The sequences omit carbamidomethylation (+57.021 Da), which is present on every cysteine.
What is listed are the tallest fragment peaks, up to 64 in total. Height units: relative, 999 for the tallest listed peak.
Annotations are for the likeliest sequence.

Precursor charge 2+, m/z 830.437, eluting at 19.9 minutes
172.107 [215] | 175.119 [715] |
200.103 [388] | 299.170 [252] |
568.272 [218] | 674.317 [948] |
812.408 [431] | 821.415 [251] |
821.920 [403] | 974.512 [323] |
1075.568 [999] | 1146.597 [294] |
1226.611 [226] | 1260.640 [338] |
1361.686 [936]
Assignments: 175.119: y1 | 974.512: y8 | 1075.568: y9 | 1146.597: y10 | 1260.640: y11 | 1361.686: y12 | 200.103: b2 | 299.170: b3 | 568.272: b6-NH3 | 172.107: a2 | 821.415: parent-H2O++ | 821.920: parent-NH3++
Best hit: QAVTNATNTFHATKR (very likely)
Elemental formula: C70H114N24O23 | Monoisotopic mass: 1658.8489 Da | Share of listed intensity explained: 77% | Bond coverage: 7 of 14 | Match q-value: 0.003 | Protein: Uncharacterized protein (DPMN_167084, A0A9D4EY43) | Residues: 110-124 | Organism: Dreissena polymorpha | Observed mass: 1658.859 Da

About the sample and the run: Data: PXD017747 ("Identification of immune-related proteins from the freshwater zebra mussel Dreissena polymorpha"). The sample comes from Dreissena polymorpha. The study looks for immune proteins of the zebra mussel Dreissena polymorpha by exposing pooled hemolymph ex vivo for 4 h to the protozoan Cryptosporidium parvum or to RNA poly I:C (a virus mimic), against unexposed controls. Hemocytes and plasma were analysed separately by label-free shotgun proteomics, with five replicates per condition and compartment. Protease: trypsin. Instrument | Q Exactive HF.